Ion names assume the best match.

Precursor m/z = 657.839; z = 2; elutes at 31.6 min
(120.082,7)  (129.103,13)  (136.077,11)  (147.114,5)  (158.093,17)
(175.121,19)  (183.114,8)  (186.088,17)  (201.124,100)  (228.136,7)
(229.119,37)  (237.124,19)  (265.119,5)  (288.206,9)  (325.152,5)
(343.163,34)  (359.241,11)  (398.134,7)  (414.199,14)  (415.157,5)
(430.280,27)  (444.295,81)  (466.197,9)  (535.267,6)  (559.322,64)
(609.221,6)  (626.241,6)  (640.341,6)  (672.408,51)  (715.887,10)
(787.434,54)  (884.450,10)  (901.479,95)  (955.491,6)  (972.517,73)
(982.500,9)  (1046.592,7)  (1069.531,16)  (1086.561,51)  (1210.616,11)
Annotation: {"201.124": "a2", "901.479": "y8", "972.517": "y9", "559.322": "y5", "787.434": "y7", "1086.561": "y10", "672.408": "y6", "229.119": "b2", "343.163": "b3", "430.280": "y4", "175.121": "y1", "158.093": "y1-NH3", "186.088": "int NA", "1069.531": "y10-NH3", "414.199": "b4", "359.241": "y3", "884.450": "y8-NH3", "288.206": "y2", "228.136": "int LN", "955.491": "y9-NH3", "626.241": "b6-NH3", "535.267": "y10-NH3++", "415.157": "int NAND", "325.152": "b3-H2O"}
Ranking:
1) DLNANDIEAAIR [very strong]
Chemical formula: C54H91N17O21
Monoisotopic mass: 1313.6575 Da
Matched intensity: 78%
Backbone bonds with an ion: 10 of 11
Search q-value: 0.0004
Protein match: Large ribosomal subunit protein uL11 (rplK, A0A1M6LZB5)
Position in protein: 115-126
Peptide ends: one end was not made by the enzyme
Stretches of unproven order: D1-L2

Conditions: Sample: Desulfofundulus sp. TPOSR. Experimental condition: strain: TPOSR (DSM 110707); genome: GCF_011393055.1; material: cells; time: mid-exponential phase. Peptides were produced with trypsin as the protease. Instrument used: Orbitrap Exploris 480. Fragmentation used: HCD.